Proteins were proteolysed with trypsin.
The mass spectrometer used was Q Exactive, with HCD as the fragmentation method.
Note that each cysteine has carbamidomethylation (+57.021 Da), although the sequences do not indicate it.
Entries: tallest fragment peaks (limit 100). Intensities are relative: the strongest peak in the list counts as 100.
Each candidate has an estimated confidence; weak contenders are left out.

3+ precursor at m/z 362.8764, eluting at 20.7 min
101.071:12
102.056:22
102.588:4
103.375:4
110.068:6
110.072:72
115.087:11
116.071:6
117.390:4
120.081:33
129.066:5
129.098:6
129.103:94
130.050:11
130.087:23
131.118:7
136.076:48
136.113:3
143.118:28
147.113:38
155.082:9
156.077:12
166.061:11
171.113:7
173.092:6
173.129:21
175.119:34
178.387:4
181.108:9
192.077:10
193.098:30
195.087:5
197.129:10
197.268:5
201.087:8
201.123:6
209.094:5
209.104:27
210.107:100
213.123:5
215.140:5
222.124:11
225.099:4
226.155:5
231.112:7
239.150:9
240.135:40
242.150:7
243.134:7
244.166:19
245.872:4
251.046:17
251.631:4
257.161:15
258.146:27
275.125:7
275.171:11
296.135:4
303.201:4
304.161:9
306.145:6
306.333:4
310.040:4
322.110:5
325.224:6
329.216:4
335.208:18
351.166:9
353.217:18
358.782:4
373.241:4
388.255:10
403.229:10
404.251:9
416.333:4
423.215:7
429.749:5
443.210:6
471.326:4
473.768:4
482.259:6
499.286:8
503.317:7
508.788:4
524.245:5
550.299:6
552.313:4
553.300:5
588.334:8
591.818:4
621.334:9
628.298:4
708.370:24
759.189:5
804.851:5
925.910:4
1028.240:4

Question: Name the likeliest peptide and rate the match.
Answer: QKIEAELQK, probability 98%

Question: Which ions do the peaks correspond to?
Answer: y1 147.113; y2 275.171; y3 388.255; y5 588.334; b2 257.161; b4 499.286; y1-H2O 129.103; y1-NH3 130.087; y2-NH3 258.146; b2-H2O 239.150; b2-NH3 240.135; b3-NH3 353.217; b4-NH3 482.259; b5-H2O 552.313; b5-NH3 553.300; a1 101.071; int(IEAE) 443.210; E immonium 102.056

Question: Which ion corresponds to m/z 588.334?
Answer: m/z: 588.334 | Ion: y5 | Description: the last 5 residues (AELQK), charge 1+

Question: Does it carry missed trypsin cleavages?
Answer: 1 found, after K2.

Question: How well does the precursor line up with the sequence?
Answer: The expected m/z is 362.8766, making the error -0.6 ppm.

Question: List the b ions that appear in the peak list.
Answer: b2 and b4.